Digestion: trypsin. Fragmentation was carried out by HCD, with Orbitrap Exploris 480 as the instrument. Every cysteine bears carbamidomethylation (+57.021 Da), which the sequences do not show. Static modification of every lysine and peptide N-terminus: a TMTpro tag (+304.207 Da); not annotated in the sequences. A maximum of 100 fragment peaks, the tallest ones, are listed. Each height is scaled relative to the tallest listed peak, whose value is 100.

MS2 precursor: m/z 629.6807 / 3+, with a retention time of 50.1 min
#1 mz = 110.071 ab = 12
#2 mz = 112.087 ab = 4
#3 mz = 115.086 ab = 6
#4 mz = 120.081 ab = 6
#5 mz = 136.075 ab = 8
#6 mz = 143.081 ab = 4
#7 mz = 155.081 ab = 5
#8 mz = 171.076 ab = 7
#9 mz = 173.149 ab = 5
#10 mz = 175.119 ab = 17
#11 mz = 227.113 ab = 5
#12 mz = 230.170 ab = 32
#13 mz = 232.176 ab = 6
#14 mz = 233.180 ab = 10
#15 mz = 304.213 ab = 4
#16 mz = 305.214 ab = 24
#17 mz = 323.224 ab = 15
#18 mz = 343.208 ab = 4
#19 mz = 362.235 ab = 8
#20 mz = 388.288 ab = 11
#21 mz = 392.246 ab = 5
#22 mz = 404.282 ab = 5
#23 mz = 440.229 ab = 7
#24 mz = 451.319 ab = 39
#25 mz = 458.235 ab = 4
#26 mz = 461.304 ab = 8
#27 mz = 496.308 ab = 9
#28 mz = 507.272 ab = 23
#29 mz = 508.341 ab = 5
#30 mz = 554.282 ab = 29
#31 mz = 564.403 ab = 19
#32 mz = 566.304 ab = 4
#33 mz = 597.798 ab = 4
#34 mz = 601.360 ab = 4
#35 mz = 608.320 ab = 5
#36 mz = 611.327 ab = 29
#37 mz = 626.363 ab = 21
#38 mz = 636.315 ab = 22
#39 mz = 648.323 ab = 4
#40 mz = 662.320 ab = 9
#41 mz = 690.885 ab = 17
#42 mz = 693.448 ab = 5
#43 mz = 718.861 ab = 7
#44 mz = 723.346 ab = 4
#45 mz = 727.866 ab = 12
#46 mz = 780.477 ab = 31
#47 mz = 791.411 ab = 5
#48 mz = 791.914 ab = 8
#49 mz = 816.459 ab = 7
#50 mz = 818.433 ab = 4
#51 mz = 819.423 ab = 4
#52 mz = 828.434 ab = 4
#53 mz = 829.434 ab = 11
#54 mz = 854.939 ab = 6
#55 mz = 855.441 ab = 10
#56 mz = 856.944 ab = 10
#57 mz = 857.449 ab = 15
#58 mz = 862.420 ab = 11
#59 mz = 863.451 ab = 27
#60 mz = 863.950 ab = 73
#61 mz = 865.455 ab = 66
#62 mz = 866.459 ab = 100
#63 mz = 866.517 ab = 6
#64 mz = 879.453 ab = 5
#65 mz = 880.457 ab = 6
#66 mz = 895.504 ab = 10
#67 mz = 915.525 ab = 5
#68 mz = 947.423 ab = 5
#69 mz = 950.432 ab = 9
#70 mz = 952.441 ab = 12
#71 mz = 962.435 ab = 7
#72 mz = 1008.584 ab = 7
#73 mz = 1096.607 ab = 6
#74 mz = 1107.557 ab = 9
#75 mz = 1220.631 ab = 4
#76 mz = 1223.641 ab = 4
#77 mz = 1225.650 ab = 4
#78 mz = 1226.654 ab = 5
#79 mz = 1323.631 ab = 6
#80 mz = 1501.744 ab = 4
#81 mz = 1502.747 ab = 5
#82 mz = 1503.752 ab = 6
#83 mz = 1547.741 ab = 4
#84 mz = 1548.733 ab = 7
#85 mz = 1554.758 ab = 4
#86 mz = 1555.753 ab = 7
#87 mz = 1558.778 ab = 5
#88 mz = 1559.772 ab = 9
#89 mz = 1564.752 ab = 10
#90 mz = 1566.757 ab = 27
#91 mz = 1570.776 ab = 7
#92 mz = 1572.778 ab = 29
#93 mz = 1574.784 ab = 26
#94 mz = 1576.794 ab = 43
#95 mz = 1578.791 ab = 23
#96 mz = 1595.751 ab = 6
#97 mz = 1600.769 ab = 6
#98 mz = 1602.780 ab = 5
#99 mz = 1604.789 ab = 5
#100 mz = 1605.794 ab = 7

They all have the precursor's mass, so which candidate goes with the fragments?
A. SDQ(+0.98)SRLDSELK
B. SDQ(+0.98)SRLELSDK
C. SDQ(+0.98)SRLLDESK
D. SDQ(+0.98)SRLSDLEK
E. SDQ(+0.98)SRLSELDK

Answer: A
b and y ions matched in the spectrum: 20 for A, 12 for B, 13 for C, 14 for D and 12 for E.

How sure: secure
Annotation: {"451.32": "y1", "564.40": "y2", "693.45": "y3", "780.48": "y4", "895.50": "y5", "1008.58": "y6", "626.36": "y8(2+)", "690.89": "y9(2+)", "392.25": "b1", "507.27": "b2", "636.32": "b3", "723.35": "b4", "879.45": "b5", "440.23": "b5(2+)", "1107.56": "b7", "554.28": "b7(2+)", "597.80": "b8(2+)", "1323.63": "b9", "662.32": "b9(2+)", "718.86": "b10(2+)", "862.42": "b5-NH3", "608.32": "a3", "112.09": "R-NH3 immonium", "305.21": "intact tag"}